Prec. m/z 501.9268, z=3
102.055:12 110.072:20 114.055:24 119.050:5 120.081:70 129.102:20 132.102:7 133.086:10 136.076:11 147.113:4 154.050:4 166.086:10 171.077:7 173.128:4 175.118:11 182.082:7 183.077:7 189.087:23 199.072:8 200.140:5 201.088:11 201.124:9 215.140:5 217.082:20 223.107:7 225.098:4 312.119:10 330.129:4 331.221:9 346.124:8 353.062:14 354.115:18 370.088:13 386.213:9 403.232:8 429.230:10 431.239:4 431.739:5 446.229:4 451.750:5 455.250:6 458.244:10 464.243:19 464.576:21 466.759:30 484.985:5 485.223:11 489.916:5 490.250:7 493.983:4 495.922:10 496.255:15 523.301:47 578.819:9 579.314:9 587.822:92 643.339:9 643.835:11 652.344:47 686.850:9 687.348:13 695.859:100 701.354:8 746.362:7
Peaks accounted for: 175.12 [y1 +R]; 331.22 [y2 +R]; 431.24 [y6^2+]; 466.76 [y7^2+ +A]; 523.30 [y8^2+ +L]; 587.82 [y9^2+ +E]; 652.34 [y10^2+ +E]; 695.86 [y11^2+ +S]; 464.24 [y11^3+]; 114.06 [b1 +(+42.01)-A]; 201.09 [b2 +S]; 330.13 [b3 +E]; 458.24 [y7-NH3^2+]; 578.82 [y9-H2O^2+]; 579.31 [y9-NH3^2+]; 643.34 [y10-H2O^2+]; 643.84 [y10-NH3^2+]; 686.85 [y11-H2O^2+]; 687.35 [y11-NH3^2+]; 183.08 [b2-H2O]; 312.12 [b3-H2O]; 495.92 [p-H2O^3+]; 189.09 [SE-CO internal]; 199.07 [SE-H2O internal]; 217.08 [SE internal]; 346.12 [SEE internal]; 102.06 [E immonium]; 464.58 [y11^3+ M+1]; 496.26 [p-H2O^3+ M+1]
Peptide call: (+42.01)-ASEELAC(+57.02)KLERR, 99%
Mods: acetylation on the N-terminus and carbamidomethylation on C7; Formula: C61H106N20O22S; Monoisotopic mass: 1502.7511 Da; Matched intensity: 63%; Bond coverage: 8 of 11; Protein's organism: Homo sapiens; Order taken from the database: C7-E10

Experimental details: Sample origin: Homo sapiens. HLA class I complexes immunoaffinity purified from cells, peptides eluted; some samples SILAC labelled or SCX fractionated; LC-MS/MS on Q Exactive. Conditions of this sample: material: cells; extract: HLA class I bound peptides (immunoprecipitation); method: Q Exactive. The technique used to fragment the peptides was HCD.